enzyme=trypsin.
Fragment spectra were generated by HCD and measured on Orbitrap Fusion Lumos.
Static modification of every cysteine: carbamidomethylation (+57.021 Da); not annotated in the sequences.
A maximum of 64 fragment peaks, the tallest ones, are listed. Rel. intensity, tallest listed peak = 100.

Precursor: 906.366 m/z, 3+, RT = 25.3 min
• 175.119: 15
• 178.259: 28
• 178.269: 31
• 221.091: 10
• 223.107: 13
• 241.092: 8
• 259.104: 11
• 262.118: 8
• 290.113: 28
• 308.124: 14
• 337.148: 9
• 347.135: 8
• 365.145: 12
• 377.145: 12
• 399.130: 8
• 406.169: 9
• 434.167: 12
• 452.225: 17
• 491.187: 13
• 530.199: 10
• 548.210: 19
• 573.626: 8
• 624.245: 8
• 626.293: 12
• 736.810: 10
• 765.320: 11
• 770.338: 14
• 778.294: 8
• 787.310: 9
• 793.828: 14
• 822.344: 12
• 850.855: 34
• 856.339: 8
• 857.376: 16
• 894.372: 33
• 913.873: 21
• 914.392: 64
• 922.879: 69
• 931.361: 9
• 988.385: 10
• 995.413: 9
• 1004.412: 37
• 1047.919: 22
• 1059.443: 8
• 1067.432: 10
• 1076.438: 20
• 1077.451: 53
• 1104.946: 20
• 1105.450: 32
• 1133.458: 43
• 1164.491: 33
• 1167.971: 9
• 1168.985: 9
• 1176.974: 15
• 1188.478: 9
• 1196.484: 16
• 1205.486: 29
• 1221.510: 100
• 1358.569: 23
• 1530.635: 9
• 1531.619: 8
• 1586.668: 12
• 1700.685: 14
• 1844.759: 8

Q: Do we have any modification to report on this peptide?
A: No reportable modification.

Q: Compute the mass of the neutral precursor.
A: Mass (neutral) 2716.076 Da, computed as (m/z − 1.00728) × 3.

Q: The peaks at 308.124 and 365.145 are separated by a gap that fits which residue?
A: The peaks are 57.021 apart, matching glycine (G) with residue mass 57.021.

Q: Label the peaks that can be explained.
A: 175.119: y1+ | 221.091: internal YG | 259.104: internal GSGG | 290.113: b3-H2O+ | 308.124: b3+ | 337.148: a4+ | 347.135: b4-H2O+ | 365.145: b4+ | 434.167: b5-H2O+ | 452.225: y4+ | 491.187: b6-H2O+ | 548.210: b7-H2O+ | 626.293: y6+ | 736.810: y16++ | 765.320: y17++ | 770.338: y8+ | 793.828: y18++ | 822.344: y19++ | 850.855: y20++ | 857.376: y9+ | 894.372: y21++ | 913.873: y22-H2O++ | 914.392: y10+ | 922.879: y22++ | 995.413: y23-H2O++ | 1004.412: y23++ | 1047.919: y24++ | 1059.443: y11-H2O+ | 1067.432: y25-H2O++ | 1076.438: y25++ | 1077.451: y11+ | 1104.946: y26++ | 1105.450: y26++ iso1 | 1164.491: y12+ | 1167.971: y28-H2O++ | 1176.974: y28++ | 1196.484: y29-H2O++ | 1205.486: y29++ | 1221.510: y13+ | 1358.569: y14+ | 1586.668: y18+ | 1700.685: y20+ | 1844.759: y22+

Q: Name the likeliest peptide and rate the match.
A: GSYGSGGGSYGSGGGGGGHGSYGSGSSSGGYR
Estimated probability: 0.99

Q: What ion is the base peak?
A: The signal at m/z 1221.510 corresponds to y13+, namely the last 13 residues (GSYGSGSSSGGYR), charge 1+.

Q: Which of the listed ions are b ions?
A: b3 and b4.

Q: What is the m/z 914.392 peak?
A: The peak at m/z 914.392 is y10+: the last 10 residues (GSGSSSGGYR), charge 1+.

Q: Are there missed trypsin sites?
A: The peptide contains none.